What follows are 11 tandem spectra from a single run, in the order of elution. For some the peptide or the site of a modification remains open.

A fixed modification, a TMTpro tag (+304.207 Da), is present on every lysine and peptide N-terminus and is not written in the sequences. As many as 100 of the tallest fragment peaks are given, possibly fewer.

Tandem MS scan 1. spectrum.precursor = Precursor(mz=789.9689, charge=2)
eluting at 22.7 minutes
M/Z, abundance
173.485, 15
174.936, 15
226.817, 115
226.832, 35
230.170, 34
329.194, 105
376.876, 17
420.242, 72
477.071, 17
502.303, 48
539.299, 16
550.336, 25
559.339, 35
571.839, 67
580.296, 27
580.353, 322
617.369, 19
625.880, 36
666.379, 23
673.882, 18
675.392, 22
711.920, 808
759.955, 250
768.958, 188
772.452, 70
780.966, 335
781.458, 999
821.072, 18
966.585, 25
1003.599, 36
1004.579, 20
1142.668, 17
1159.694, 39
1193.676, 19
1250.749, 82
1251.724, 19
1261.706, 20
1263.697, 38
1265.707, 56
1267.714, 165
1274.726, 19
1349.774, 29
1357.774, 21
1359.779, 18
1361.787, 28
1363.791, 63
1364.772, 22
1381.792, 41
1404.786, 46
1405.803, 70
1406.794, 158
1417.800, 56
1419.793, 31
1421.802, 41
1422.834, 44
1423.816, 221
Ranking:
  DKNQRPGR | 60%
Interpreted peaks: 781.458 prec-NH3 2+ | 780.966 prec-H2O 2+ | 580.353 y7 2+ | 329.194 y3 | 1250.749 b5 | 420.242 b1 | 571.839 y7-NH3 2+ | 1159.694 y7 | 625.880 b5 2+ | 966.585 b3 | 617.369 b5-NH3 2+ | 1142.668 y7-NH3

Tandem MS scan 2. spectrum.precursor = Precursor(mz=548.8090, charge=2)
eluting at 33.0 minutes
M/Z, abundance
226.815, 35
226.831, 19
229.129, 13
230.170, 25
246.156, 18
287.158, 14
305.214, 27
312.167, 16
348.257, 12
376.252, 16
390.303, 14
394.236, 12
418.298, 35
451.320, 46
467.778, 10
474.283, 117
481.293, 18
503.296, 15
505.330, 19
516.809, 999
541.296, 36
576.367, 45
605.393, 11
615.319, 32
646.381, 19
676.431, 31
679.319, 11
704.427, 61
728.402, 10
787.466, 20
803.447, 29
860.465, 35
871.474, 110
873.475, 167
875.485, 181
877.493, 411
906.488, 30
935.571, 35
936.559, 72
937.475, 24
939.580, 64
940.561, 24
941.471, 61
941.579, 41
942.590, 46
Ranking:
  LSAQM[+15.9949]AR | 90%
Backbone bonds with an ion: 5 of 6; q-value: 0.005
Interpreted peaks: 516.809 prec-CH4SO 2+ | 704.427 b4 | 576.367 b3 | 418.298 b1 | 615.319 y6-CH4SO | 676.431 a4 | 305.214 whole tag | 787.466 b5-CH4SO | 505.330 b2 | 246.156 y2 | 390.303 a1 | 229.129 y2-NH3 | 679.319 y6

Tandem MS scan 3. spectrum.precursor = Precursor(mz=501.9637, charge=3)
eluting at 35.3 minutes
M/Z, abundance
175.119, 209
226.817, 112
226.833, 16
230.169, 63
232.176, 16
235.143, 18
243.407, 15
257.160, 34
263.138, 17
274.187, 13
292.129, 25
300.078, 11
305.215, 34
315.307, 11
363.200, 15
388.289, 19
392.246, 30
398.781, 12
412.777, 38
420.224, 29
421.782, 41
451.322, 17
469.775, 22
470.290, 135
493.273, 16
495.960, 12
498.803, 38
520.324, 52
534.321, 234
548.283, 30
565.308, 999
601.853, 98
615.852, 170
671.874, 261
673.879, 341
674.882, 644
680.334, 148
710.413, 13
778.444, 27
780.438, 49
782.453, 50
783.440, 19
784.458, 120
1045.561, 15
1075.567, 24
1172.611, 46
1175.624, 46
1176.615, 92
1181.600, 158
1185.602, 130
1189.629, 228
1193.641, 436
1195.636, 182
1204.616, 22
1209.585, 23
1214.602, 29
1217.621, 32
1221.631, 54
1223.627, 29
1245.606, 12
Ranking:
  SKDGAYVR | 99%
Backbone bonds with an ion: 7 of 7; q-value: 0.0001
Interpreted peaks: 565.308 y5 | 534.321 b5 2+ | 175.119 y1 | 615.852 b6 2+ | 680.334 y6 | 470.290 b3 2+ | 498.803 b4 2+ | 412.777 b2 2+ | 257.160 y2-NH3 | 305.215 whole tag | 392.246 b1 | 548.283 y5-NH3 | 420.224 y3-NH3 | 292.129 internal GAY | 274.187 y2 | 495.960 prec-H2O 3+

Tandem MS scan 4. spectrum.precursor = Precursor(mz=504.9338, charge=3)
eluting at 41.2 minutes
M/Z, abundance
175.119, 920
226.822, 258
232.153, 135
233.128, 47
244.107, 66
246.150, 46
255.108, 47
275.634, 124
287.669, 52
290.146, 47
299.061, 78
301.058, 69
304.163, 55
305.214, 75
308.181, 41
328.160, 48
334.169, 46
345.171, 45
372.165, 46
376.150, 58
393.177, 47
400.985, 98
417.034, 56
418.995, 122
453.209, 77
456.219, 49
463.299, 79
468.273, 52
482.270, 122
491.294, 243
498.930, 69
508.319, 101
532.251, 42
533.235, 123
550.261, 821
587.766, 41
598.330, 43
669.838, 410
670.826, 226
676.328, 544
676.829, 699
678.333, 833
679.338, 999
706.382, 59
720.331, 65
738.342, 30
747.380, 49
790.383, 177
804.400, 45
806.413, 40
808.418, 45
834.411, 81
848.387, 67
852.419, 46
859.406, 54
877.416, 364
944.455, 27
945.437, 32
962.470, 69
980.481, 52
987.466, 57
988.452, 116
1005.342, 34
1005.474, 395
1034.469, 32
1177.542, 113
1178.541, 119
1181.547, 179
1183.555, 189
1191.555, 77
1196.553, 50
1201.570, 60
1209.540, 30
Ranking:
  WQSTRPYDR | 99%
Backbone bonds with an ion: 6 of 8; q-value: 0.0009
Interpreted peaks: 175.119 y1 | 550.261 y4 | 669.838 b8 2+ | 1005.474 y8-NH3 | 877.416 y7-NH3 | 491.294 b1 | 790.383 y6-NH3 | 275.634 y4 2+ | 533.235 y4-NH3 | 482.270 b5 2+ | 463.299 a1 | 453.209 y3 | 305.214 whole tag | 498.930 prec-H2O 3+ | 706.382 b3 | 376.150 internal PYD | 290.146 y2 | 345.171 y5-NH3 2+ | 532.251 y4-H2O

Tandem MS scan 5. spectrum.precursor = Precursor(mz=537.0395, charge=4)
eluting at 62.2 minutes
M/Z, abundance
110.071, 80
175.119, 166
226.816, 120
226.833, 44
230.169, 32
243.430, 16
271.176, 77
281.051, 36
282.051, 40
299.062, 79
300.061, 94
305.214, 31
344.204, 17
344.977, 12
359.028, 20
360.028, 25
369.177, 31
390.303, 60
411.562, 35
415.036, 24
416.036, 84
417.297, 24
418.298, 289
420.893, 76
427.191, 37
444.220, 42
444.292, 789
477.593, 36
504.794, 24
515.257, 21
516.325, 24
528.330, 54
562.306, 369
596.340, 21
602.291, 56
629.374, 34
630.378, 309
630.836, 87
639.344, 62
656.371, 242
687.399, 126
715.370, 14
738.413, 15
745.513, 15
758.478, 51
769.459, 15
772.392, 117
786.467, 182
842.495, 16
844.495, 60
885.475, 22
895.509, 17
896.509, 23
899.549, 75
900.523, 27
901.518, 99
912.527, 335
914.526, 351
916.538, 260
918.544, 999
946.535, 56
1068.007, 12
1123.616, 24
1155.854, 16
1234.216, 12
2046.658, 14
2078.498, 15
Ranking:
  RYAEIADHLGLSAPGDR | 99%
Backbone bonds with an ion: 9 of 16; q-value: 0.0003
Interpreted peaks: 562.306 b7 2+ | 175.119 y1 | 772.392 y8 | 630.836 b8 2+ | 110.071 immonium H | 420.893 b8 3+ | 602.291 y6 | 444.220 y4 | 427.191 y4-NH3 | 477.593 b10 3+ | 305.214 whole tag | 504.794 b6 2+ | 1123.616 b7 | 885.475 y9 | 515.257 y5 | 715.370 y7

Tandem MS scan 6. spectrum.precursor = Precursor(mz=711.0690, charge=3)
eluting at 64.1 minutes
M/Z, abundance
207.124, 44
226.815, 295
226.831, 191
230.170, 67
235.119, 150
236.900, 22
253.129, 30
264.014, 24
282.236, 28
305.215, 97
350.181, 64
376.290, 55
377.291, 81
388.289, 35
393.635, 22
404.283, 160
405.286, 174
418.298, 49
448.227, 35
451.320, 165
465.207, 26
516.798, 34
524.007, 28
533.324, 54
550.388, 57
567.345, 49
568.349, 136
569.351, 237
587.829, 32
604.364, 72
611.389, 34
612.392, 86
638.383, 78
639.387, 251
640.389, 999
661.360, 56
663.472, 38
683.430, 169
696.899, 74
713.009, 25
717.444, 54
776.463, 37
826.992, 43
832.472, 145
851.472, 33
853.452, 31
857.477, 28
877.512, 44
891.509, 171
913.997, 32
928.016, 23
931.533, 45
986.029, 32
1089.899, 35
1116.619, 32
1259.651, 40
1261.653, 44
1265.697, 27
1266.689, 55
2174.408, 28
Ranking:
  IDAIDVTSKTEPHP | 90%
Backbone bonds with an ion: 10 of 13; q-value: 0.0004
Interpreted peaks: 891.509 b11 2+ | 235.119 y2-H2O | 832.472 b5 | 305.215 whole tag | 604.364 b3 | 350.181 y3 | 533.324 b2 | 717.444 b4 | 418.298 b1 | 931.533 b6 | 826.992 b10 2+ | 776.463 b9 2+ | 253.129 y2

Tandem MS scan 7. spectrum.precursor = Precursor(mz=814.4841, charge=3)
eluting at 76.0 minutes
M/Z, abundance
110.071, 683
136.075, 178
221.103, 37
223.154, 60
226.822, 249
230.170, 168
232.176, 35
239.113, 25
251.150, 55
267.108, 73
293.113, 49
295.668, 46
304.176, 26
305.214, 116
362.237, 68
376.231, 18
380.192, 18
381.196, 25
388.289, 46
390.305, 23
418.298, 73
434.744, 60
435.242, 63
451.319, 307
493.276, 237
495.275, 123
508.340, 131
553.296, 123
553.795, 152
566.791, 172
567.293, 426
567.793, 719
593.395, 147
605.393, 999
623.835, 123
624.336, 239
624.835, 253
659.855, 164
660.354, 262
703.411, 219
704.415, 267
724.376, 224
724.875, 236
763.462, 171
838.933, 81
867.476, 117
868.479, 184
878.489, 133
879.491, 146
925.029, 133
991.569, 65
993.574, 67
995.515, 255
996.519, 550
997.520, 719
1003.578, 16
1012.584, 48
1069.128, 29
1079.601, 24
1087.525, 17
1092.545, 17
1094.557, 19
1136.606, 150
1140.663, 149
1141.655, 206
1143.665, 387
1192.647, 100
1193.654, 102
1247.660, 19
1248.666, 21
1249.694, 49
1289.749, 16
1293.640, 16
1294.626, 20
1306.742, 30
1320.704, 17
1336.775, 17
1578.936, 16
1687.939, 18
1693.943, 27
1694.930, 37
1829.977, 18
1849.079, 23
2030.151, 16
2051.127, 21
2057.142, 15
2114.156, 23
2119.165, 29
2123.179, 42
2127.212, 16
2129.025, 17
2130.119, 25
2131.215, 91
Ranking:
  LEVNKLGEELDAAK | 90%
Backbone bonds with an ion: 6 of 13; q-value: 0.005
Interpreted peaks: 451.319 y1 | 1136.606 y8 | 593.395 y3 | 925.029 b11 2+ | 305.214 whole tag | 418.298 b1 | 1249.694 y9 | 1012.584 y13 2+ | 1079.601 y7 | 390.305 a1 | 1849.079 b11 | 1003.578 y13-H2O 2+

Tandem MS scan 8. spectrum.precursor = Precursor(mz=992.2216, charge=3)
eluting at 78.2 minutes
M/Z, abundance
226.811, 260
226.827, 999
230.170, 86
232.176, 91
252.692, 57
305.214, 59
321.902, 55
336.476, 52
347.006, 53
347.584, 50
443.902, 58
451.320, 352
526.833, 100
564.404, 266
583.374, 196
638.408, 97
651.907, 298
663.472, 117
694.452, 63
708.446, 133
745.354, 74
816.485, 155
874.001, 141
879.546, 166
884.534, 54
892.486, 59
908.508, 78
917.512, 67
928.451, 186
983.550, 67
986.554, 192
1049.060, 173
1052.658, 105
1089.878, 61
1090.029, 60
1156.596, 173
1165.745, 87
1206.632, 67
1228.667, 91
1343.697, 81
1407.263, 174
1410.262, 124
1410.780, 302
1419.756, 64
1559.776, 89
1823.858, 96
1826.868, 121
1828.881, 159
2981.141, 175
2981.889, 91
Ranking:
  SDKIIHLTDDSFDTDVLK | 99%
Backbone bonds with an ion: 11 of 17; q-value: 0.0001
Interpreted peaks: 451.320 y1 | 651.907 b6 2+ | 564.404 y2 | 583.374 b5 2+ | 986.554 prec-NH3 3+ | 1156.596 b15 2+ | 879.546 y5 | 816.485 b9 2+ | 874.001 b10 2+ | 708.446 b7 2+ | 663.472 y3 | 1052.658 b4 | 526.833 b4 2+ | 1228.667 y8 | 1559.776 y11 | 1165.745 b5 | 1343.697 y9 | 908.508 b11-H2O 2+ | 917.512 b11 2+ | 305.214 whole tag

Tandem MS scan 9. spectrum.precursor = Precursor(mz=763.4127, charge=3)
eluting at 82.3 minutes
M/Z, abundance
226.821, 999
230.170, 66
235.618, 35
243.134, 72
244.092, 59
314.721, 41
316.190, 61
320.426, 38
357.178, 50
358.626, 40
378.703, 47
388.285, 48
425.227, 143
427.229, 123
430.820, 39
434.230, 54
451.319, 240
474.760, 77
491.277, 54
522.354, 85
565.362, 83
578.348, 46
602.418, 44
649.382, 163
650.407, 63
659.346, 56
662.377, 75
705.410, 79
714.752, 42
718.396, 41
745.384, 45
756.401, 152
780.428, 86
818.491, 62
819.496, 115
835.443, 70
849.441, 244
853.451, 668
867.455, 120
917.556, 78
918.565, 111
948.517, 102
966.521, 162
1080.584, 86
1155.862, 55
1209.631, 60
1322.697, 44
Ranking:
  TATAMSVIENLPPGNAELR | 99%
Backbone bonds with an ion: 11 of 18; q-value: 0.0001
Interpreted peaks: 853.451 y8 | 849.441 b6-H2O | 649.382 b4 | 966.521 b7 | 756.401 y7 | 427.229 y8 2+ | 867.455 b6 | 948.517 b7-H2O | 780.428 b5 | 1080.584 y10 | 474.760 y9-H2O 2+ | 243.134 internal IE | 835.443 y8-H2O | 1209.631 y11 | 244.092 internal EN | 659.346 y6 | 357.178 internal IEN | 378.703 y7 2+ | 578.348 b3 | 1322.697 b10

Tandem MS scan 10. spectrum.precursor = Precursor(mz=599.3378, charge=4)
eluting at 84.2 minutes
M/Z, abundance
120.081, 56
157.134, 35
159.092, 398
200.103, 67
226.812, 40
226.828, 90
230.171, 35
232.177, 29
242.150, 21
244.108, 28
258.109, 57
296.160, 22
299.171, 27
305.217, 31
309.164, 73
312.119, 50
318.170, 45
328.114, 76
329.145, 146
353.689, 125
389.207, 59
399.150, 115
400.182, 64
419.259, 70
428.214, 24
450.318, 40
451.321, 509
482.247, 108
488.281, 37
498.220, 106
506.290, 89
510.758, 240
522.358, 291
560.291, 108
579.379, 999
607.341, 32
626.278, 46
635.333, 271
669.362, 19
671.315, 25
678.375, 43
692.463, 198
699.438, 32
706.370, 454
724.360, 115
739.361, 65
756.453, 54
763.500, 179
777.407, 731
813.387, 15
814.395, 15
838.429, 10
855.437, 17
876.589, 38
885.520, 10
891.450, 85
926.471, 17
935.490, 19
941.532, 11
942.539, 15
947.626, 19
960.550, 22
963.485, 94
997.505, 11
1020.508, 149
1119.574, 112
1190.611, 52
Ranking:
  NSEAAWGVAQEAIAIGAK | 99%
Backbone bonds with an ion: 16 of 17; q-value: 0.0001
Interpreted peaks: 579.379 y3 | 777.407 b5 | 451.321 y1 | 706.370 b4 | 159.092 immonium W | 522.358 y2 | 635.333 b3 | 692.463 y4 | 763.500 y5 | 1020.508 b7 | 329.145 internal AQE | 1119.574 b8 | 963.485 b6 | 506.290 b2 | 419.259 b1 | 200.103 internal AQ | 400.182 internal AQEA | 258.109 internal QE | 1190.611 b9 | 678.375 a4 | 876.589 y6 | 488.281 b2-H2O | 607.341 a3 | 305.217 whole tag | 244.108 internal WG | 299.171 internal VAQ | 428.214 internal VAQE | 242.150 internal AIG | 947.626 y7 | 935.490 a6

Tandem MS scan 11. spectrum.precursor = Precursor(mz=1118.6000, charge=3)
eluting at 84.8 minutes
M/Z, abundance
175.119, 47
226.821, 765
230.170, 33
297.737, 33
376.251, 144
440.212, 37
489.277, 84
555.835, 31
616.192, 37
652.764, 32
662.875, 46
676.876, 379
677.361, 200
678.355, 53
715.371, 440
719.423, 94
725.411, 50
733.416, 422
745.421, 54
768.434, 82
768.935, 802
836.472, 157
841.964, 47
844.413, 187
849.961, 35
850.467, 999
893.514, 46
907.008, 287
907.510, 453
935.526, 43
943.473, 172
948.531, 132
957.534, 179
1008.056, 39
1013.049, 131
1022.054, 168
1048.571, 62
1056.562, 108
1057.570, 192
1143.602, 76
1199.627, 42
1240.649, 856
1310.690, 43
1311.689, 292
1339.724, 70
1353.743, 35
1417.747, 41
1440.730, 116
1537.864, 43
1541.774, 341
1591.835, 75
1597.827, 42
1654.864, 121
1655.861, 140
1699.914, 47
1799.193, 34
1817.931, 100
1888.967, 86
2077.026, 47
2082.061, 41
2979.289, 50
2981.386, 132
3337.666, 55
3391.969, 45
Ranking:
  AWDKNELAYITEAPSLVEPENVTR | 99%
Backbone bonds with an ion: 17 of 23; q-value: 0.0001
Interpreted peaks: 850.467 b9 2+ | 1240.649 y11 | 768.935 b8 2+ | 907.510 b10 2+ isotope | 715.371 y6 | 733.416 b7 2+ | 676.876 b6 2+ | 1541.774 y14 | 1311.689 y12 | 907.008 b10 2+ | 677.361 b3 | 1057.570 b13 2+ | 844.413 y7 | 957.534 b11 2+ | 943.473 y8 | 1022.054 b12 2+ | 376.251 b1 | 1655.861 y15 isotope | 948.531 b11-H2O 2+ | 1013.049 b12-H2O 2+ | 1654.864 y15 | 1440.730 y13 | 1056.562 y9 | 1817.931 y16 | 1888.967 y17 | 489.277 y4 | 1143.602 y10 | 1048.571 b13-H2O 2+ | 1699.914 b9 | 175.119 y1 | 440.212 internal PENV

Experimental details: Enzyme used for proteolysis: trypsin. The data come from Orbitrap Fusion Lumos.